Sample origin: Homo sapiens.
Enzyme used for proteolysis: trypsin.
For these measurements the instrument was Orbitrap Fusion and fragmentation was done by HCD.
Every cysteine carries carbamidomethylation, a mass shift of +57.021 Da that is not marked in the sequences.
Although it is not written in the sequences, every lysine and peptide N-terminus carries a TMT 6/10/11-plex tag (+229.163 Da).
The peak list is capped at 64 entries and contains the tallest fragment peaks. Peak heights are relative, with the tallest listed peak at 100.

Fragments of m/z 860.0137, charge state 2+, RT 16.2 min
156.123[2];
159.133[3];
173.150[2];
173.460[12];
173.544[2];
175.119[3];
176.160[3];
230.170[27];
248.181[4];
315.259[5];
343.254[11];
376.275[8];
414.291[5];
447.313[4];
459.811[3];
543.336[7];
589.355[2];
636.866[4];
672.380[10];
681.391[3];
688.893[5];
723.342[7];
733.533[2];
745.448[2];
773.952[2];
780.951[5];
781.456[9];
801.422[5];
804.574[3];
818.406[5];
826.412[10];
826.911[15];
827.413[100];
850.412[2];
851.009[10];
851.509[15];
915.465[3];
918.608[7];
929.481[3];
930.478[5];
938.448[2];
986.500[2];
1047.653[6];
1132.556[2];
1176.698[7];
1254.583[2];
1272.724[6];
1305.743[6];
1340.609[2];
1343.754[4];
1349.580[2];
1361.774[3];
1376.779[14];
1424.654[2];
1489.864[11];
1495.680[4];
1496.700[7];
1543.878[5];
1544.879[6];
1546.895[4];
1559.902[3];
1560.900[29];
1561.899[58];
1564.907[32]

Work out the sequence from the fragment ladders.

The precursor has m/z 860.0137 and charge 2+, which gives a neutral mass of 1718.013 Da.

y ions, from the C-terminus, starting at water plus a proton (19.018):
y1 376.275: +357.257 = K(+229.16)
y2 447.313: +71.038 = A
y3 804.574: +357.261 = K(+229.16)
y4 918.608: +114.034 = N
y5 1047.653: +129.045 = E
y6 1176.698: +129.045 = E
y7 1305.743: +129.045 = E
y8 1376.779: +71.036 = A
Going from the last y ion to the whole peptide (MH+): 342.24 = L/I with the terminal +229.16

b series, reading in from the N-terminus, initial value a proton (1.007):
b1 343.254: +342.247 = L/I with the terminal +229.16
b2 414.291: +71.037 = A
b3 543.336: +129.045 = E
b4 672.380: +129.044 = E
b5 801.422: +129.042 = E
b6 915.465: +114.043 = N
b7 1272.724: +357.259 = K(+229.16)
b8 1343.754: +71.030 = A
How far from the last b ion to MH+ minus water? 357.26 = K(+229.16)

Peptide: LAEEENKAK | calculated mass: 1718.018 Da. The mass differences alone cannot distinguish L from I.

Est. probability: 0.99
Fragment assignments: 230.170 is tag ion, 315.259 is a1, 343.254 is b1, 376.275 is y1, 414.291 is b2, 447.313 is y2, 459.811 is y4++, 543.336 is b3, 636.866 is b7++, 672.380 is b4, 688.893 is y8++, 801.422 is b5, 804.574 is y3, 851.009 is precursor-H2O++, 851.509 is precursor-NH3++, 915.465 is b6, 918.608 is y4, 1047.653 is y5, 1176.698 is y6, 1272.724 is b7, 1305.743 is y7, 1343.754 is b8, 1376.779 is y8